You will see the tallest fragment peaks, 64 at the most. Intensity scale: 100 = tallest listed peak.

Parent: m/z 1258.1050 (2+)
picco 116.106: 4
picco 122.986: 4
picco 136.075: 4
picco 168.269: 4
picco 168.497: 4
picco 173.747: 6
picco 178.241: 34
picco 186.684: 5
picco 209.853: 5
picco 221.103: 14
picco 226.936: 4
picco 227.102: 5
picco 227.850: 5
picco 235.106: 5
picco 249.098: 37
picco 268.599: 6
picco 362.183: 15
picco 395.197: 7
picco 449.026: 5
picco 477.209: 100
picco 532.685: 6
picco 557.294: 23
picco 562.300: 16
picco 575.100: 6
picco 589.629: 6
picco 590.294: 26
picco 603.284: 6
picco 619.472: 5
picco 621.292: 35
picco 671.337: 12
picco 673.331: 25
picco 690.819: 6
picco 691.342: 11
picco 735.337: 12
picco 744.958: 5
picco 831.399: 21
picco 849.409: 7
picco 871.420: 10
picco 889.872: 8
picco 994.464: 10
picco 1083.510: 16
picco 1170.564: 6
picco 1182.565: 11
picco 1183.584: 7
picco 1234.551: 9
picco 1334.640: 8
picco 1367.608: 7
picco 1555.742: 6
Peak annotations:
477.209 b4
249.098 b2
621.292 y5
590.294 b5
673.331 b6-H2O
557.294 y5-CH4SO
831.399 b8-H2O
1083.510 b10
562.300 a5
362.183 b3
221.103 a2
671.337 y6-CH4SO
735.337 y6
691.342 b6
871.420 y8-CH4SO
994.464 b9-H2O
395.197 y3
849.409 b8
1170.564 y11-CH4SO
603.284 y5-H2O
235.106 int YA
227.102 int PE
136.075 Y immonium
Sequences that fit:
1. (pyro)-EHIDLTGTYAVVGEIAENPETM(ox)K | 75%

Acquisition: In terms of species, the sample is from Prevotella intermedia ATCC 25611 = DSM 20706. Sample details: strain: ATCC 25611; medium: brain-heart infusion and tryptic soy broth with hemin, vitamin K and cysteine; time: 24 h growth. Proteolysis was carried out with trypsin. The mass spectrometer used for acquisition was Orbitrap Fusion Lumos.